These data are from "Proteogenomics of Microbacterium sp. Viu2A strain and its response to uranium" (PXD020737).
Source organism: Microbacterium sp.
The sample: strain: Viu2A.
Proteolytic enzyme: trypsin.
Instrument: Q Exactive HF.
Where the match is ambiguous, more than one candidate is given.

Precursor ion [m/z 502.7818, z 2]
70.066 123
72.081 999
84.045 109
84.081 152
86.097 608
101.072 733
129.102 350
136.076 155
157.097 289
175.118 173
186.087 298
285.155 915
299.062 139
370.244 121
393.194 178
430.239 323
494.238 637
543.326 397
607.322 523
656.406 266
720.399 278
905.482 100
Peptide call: VGQLITAM[Oxidation]R (95%)
Mods: oxidation on M8
Calculated mass: 1003.5485 Da
Error: +0.6 ppm
Neutral mass: 1003.549 Da
Annotated peaks:
72.081  V immonium
84.045  Q-NH3 immonium
86.097  L/I immonium
101.072  Q immonium
129.102  a2
157.097  b2
175.118  y1
186.087  internal GQ
285.155  b3
393.194  y3
430.239  y4-CH4SO
494.238  y4
543.326  y5-CH4SO
607.322  y5
656.406  y6-CH4SO
720.399  y6
905.482  y8